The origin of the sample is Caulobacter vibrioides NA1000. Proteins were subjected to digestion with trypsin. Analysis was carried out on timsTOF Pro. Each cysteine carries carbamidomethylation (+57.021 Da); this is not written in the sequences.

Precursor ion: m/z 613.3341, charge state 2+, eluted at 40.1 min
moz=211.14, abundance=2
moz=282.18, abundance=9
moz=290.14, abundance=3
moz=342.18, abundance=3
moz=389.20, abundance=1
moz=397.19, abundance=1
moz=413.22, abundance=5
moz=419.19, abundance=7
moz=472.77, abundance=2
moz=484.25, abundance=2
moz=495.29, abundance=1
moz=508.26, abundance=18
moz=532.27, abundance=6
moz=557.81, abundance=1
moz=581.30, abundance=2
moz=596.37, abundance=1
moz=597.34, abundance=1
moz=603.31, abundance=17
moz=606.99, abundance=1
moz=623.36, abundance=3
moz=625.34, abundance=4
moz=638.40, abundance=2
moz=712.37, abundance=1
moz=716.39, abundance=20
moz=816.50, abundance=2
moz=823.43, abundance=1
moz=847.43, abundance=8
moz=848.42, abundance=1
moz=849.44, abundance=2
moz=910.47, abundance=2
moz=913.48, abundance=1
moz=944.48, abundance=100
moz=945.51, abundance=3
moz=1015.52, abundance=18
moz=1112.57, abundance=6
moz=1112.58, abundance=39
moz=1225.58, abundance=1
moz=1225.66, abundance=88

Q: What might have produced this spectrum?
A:
  LPAPMLAIEDR (confidence 99%)

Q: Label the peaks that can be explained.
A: y2 +DR (290.14); y3 +E (419.19); y4 +I (532.27); y5 +A (603.31); y6 +L (716.39); y7 +M (847.43); y8 +P (944.48); y9 +A (1015.52); y9 2+ (508.26); y10 +P (1112.58); b2 +LP (211.14); b3 +A (282.18); b6 +PML (623.36); prec (1225.66); int PML (342.18); int PAPM (397.19); int APML (413.22)

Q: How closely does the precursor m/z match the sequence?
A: By calculation the m/z is 613.3341, which means an error of 0.0 ppm.